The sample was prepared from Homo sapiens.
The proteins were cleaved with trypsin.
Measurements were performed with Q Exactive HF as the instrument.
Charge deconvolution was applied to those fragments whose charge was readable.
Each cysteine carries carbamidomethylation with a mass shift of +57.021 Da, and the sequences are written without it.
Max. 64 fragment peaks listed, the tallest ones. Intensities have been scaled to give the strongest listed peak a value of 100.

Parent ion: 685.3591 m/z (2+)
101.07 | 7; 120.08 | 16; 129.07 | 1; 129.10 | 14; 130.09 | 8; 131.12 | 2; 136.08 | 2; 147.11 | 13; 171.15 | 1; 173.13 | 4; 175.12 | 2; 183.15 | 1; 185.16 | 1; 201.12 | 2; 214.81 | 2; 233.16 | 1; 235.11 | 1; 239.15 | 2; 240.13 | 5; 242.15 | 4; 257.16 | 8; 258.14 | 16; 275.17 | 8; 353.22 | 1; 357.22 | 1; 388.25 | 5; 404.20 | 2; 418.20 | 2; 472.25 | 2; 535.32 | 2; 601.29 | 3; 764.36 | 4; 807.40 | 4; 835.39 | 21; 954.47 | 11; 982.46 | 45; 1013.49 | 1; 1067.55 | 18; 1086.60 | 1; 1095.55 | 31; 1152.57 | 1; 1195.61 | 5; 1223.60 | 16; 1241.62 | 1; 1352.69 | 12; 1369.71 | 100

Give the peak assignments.
101.07 [imm Q], 120.08 [imm F], 129.10 [y1-H2O], 130.09 [y1-NH3], 136.08 [imm Y], 147.11 [y1], 173.13 [a2], 201.12 [b2], 235.11 [YA internal], 242.15 [LQ internal], 257.16 [y2-H2O], 258.14 [y2-NH3], 275.17 [y2], 357.22 [b3], 388.25 [y3], 418.20 [b7++], 472.25 [b4], 535.32 [y4], 601.29 [b5], 764.36 [b6], 807.40 [a7], 835.39 [b7], 954.47 [a8], 982.46 [b8], 1013.49 [y8], 1067.55 [a9], 1095.55 [b9], 1152.57 [y9-NH3], 1195.61 [a10], 1223.60 [b10], 1369.71 [prec]

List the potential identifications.
SIRDEYAFLQK
Confidence: 99%
Also possible: none in contention

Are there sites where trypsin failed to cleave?
1, namely after R3.

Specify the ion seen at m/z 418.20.
m/z 418.20 is assigned as b7++, that is, the first 7 residues (SIRDEYA), charge 2+.